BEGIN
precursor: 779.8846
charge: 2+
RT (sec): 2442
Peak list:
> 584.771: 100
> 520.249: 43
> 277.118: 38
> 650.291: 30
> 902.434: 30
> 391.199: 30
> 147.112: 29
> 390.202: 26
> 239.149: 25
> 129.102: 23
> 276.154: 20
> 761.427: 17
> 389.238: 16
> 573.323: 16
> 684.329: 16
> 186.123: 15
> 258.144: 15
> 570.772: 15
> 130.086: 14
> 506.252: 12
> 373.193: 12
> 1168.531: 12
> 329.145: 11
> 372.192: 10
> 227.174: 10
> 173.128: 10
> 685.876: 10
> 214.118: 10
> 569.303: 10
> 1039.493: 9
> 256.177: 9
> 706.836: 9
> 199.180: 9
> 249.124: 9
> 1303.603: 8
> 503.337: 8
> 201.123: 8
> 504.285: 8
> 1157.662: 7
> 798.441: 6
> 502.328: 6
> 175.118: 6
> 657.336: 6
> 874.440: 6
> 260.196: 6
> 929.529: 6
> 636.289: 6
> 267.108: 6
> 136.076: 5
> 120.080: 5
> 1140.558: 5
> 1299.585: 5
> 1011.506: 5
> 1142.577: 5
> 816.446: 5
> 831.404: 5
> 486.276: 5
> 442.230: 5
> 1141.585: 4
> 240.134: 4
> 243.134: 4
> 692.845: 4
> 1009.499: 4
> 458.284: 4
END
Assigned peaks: 147.112 [y1+ +K], 260.196 [y2+ +I], 657.336 [y5+ +HEM], 1303.603 [y11+], 256.177 [b2+ +VR], 569.303 [b5+ +PTD], 684.329 [b6+ +D], 831.404 [b7+ +F], 902.434 [b8+ +A], 1039.493 [b9+ +H], 520.249 [b9++], 1168.531 [b10+ +E], 584.771 [b10++], 1299.585 [b11+ +M], 650.291 [b11++], 706.836 [b12++ +I], 129.102 [y1-H2O+], 130.086 [y1-NH3+], 239.149 [b2-NH3+], 874.440 [a8+], 267.108 [internal HE], 120.080 [imm(F)]
Candidate: VRPTDDFAHEMIK (99%)
PTMs: none
Chemical formula: C68H107N19O21S
Bond coverage: 9 of 12
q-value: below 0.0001
Protein match: Kinesin-like protein KIF9 (Kif9, Q9WV04)
Residues: 13-25
Taxon: Mus musculus

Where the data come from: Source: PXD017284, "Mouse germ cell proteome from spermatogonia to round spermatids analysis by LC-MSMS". The sample comes from Mus musculus. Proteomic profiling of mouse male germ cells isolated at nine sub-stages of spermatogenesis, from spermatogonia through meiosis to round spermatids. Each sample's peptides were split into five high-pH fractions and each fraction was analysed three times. The sample: material: male germ cells; time: round spermatids; fraction: fraction 1. Proteolysis was carried out with trypsin. MS2 spectra: HCD, acquired on Q Exactive HF.